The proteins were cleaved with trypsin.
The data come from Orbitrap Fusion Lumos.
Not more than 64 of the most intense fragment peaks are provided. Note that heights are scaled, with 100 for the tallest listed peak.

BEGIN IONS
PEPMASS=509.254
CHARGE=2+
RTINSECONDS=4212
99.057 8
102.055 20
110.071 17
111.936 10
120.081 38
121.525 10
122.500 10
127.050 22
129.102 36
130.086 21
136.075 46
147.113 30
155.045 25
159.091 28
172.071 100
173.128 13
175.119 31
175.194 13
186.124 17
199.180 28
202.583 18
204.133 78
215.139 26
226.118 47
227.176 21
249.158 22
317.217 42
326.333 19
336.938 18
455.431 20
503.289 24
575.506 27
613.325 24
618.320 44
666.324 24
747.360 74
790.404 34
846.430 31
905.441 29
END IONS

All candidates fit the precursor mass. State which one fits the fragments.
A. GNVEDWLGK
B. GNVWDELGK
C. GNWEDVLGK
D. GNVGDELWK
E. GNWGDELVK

Option: A; peptide: GNVEDWLGK. A count of matched b and y ions gives 8 for A, 6 for B, 5 for C, 4 for D and 3 for E.

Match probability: 99%
Fragment ions:
y1 147.113
y2 204.133
y3 317.217
y4 503.289
y5 618.320
y6 747.360
y7 846.430
b2 172.071
y1-H2O 129.102
y1-NH3 130.086
y2-H2O 186.124
b2-NH3 155.045
immonium E 102.055
immonium W 159.091